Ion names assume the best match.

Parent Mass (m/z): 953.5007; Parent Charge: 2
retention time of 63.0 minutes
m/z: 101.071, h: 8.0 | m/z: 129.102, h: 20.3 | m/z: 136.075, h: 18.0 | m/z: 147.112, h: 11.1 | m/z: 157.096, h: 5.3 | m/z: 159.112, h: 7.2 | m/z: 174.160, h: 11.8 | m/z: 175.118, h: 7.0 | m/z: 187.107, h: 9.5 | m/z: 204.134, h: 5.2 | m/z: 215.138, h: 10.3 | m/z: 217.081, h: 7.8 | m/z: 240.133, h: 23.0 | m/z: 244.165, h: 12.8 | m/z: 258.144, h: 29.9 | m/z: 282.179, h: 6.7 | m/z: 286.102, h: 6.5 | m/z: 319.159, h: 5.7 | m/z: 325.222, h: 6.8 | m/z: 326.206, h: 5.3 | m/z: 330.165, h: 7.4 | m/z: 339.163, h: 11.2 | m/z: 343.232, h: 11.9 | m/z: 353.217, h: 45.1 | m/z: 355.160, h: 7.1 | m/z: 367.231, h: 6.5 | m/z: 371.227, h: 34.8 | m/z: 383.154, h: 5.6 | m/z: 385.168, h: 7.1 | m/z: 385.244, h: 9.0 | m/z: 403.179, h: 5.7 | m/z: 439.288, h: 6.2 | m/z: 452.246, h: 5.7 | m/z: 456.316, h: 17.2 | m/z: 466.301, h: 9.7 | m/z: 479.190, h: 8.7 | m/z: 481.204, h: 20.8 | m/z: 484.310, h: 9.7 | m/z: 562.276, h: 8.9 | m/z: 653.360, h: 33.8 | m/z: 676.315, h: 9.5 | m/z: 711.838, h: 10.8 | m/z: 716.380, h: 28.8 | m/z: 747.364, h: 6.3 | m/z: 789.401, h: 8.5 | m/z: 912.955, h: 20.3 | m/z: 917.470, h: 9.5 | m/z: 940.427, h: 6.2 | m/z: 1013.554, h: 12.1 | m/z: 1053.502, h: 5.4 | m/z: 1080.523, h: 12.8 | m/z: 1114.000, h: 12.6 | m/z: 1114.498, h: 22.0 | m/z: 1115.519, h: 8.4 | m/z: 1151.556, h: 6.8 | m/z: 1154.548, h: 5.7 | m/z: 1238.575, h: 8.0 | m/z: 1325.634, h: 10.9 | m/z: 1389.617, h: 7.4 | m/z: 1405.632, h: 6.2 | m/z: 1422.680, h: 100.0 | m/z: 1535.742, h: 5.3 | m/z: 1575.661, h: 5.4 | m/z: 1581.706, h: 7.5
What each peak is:
147.11 → y1 +K
562.28 → y5
676.32 → y6 +N
789.40 → y7 +L
917.47 → y8 +Q
1080.52 → y9 +Y
1151.56 → y10 +A
1238.58 → y11 +S
1325.63 → y12 +S
1422.68 → y13 +P
711.84 → y13++
1535.74 → y14 +L
157.10 → b2 +GV
258.14 → b3 +T
371.23 → b4 +L
484.31 → b5 +L
1405.63 → y13-NH3
240.13 → b3-H2O
353.22 → b4-H2O
466.30 → b5-H2O
129.10 → a2
343.23 → a4
456.32 → a5
215.14 → internal TL
217.08 → internal SE
101.07 → imm. Q
136.08 → imm. Y
Call: GVTLLPSSAYQLNSEAQK - 0.99
Modified residues: none
Chemical formula: C83H136N22O29
Calculated mass: 1904.9844 Da
Cleavages seen: 13 of 17
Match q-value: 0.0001
Source protein: Peptidoglycan binding protein CsiV (VC_1887, Q9KQW1)
Location: 79-96
Taxon: Vibrio cholerae
Residues the ladder does not order: G1-V2, S14-Q17

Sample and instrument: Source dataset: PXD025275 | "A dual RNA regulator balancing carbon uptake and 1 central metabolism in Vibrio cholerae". organism=Vibrio cholerae O1 biovar El Tor str. N16961. Conditions of this sample: material: cell lysate immunoprecipitate; genotype: wild type with SPA-tagged vcdP over-expression plasmid; treatment: anti-FLAG pull-down; medium: LB; time: mid-log phase. Proteins were proteolysed with trypsin. Which instrument and fragmentation? Q Exactive Plus and HCD.